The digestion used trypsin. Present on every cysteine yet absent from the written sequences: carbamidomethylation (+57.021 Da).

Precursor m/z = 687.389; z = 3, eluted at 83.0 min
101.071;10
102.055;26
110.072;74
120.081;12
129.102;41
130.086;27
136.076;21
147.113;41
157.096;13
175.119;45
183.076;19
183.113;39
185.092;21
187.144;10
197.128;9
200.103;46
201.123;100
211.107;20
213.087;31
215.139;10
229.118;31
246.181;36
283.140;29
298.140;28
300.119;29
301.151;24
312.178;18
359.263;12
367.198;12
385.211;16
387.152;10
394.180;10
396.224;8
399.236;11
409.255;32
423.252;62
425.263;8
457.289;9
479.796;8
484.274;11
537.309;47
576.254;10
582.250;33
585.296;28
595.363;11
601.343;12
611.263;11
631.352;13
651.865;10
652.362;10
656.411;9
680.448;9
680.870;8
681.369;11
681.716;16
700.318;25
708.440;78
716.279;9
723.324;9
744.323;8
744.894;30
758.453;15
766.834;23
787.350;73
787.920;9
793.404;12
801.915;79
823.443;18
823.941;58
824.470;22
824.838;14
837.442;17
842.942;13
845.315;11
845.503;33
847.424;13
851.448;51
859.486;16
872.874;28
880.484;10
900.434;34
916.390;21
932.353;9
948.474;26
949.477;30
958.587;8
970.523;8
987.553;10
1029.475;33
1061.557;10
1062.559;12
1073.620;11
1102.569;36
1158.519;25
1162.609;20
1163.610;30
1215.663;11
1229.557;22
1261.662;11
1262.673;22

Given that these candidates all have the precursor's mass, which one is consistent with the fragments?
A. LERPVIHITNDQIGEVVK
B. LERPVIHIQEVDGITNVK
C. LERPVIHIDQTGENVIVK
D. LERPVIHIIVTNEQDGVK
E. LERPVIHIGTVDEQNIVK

C fits best. Matched b and y ions: 11 for A, 11 for B, 22 for C, 11 for D and 13 for E.

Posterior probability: 0.99
Peak annotations:
  101.071 imm Q
  102.055 imm E
  110.072 imm H
  129.102 y1-H2O
  130.086 y1-NH3
  147.113 y1
  215.139 a2
  246.181 y2
  359.263 y3
  399.236 b3
  423.252 b7++
  479.796 b8++
  537.309 b9++
  595.363 b5
  601.343 b10++
  651.865 b11++
  652.362 b11++ isotope
  680.448 a6
  681.716 precursor-NH3+++
  708.440 b6
  744.894 b13++
  758.453 y7
  793.404 b14-NH3++
  801.915 b14++
  842.942 b15-NH3++
  845.503 b7
  851.448 b15++
  859.486 y8
  958.587 b8
  970.523 y9-NH3
  987.553 y9
  1073.620 b9
  1102.569 y10
  1215.663 y11
Apparently also in the isolation window: EVSPDSSEAEELSDCLHR, charge 3, m/z 687.30; its peaks: y1 175.119, b2 229.118, y2 312.178, y3 425.263, y4 585.296, y5 700.318, y6 787.350, y7 900.434, y8 1029.475, y9 1158.519, y10 1229.557